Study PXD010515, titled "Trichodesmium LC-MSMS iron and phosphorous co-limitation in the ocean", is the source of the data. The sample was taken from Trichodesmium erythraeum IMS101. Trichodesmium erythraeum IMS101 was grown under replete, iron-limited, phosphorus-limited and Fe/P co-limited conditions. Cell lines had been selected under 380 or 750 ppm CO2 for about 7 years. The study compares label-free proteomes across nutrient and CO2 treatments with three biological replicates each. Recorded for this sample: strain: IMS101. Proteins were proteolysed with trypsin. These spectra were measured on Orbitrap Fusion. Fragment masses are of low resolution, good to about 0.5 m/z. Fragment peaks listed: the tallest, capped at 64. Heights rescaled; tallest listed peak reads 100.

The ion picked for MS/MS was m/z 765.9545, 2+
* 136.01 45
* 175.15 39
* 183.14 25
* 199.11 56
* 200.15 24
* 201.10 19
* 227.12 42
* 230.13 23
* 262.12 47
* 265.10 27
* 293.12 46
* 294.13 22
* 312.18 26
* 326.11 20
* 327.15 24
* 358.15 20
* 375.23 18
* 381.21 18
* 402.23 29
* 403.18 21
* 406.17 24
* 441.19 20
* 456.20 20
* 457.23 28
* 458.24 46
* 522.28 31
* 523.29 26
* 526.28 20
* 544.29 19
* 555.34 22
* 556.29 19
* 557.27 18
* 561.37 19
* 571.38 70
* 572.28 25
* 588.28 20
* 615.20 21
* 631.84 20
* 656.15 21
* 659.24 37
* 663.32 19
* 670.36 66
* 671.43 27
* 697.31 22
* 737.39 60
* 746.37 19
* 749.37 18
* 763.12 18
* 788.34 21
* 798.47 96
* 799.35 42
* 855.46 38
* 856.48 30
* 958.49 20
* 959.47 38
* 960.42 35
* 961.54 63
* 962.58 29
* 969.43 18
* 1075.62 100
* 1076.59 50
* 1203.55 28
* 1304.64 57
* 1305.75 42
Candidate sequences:
1. LITQNYQVIAIVR - 99%
Elemental formula: C70H119N19O19
Theoretical neutral mass: 1529.8930 Da
Intensity explained: 46%
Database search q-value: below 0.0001
Protein: Male sterility-like (Tery_4583, Q10W15)
Neutral mass: 1529.894 Da
Order taken from the database: A10-V12
Ions assigned:
136.01 → immonium Y
175.15 → y1
199.11 → a2
227.12 → b2
441.19 → y4-NH3
456.20 → b4
458.24 → y4
571.38 → y5
572.28 → y5 13C
670.36 → y6
671.43 → y6 13C
798.47 → y7
799.35 → y7 13C
961.54 → y8
962.58 → y8 13C
1075.62 → y9
1076.59 → y9 13C
1203.55 → y10
1304.64 → y11
1305.75 → y11 13C